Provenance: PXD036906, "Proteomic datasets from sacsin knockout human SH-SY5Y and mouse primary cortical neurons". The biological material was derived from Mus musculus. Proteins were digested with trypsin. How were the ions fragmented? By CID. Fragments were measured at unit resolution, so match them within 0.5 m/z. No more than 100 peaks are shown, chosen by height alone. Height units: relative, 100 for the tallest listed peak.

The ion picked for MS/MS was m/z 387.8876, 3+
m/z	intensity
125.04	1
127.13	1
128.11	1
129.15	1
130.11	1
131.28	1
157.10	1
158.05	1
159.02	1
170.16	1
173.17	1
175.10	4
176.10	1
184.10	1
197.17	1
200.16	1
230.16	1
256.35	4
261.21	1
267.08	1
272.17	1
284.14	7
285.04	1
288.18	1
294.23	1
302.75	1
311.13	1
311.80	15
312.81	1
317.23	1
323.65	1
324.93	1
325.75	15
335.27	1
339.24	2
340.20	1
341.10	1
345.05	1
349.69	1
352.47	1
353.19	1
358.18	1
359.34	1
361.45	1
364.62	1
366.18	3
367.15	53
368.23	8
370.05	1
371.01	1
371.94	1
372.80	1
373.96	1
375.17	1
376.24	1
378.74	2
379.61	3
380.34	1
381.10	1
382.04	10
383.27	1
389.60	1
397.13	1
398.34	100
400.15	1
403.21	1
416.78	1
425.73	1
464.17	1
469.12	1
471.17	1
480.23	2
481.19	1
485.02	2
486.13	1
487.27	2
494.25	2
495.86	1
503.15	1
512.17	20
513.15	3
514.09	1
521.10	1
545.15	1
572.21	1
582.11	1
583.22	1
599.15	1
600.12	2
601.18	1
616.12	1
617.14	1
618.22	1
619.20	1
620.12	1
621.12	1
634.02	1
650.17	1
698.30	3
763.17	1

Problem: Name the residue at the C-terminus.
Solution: R, that is, arginine.

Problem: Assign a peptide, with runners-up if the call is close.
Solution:
- (+229.16)-HPWISHR (prob. 0.99)

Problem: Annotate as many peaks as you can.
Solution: 175.10: y1; 325.75: b3^2+; 339.24: a1; 367.15: b1; 368.23: b1 M+1; 398.34: y6^2+; 512.17: y4; 513.15: y4 M+1; 698.30: y5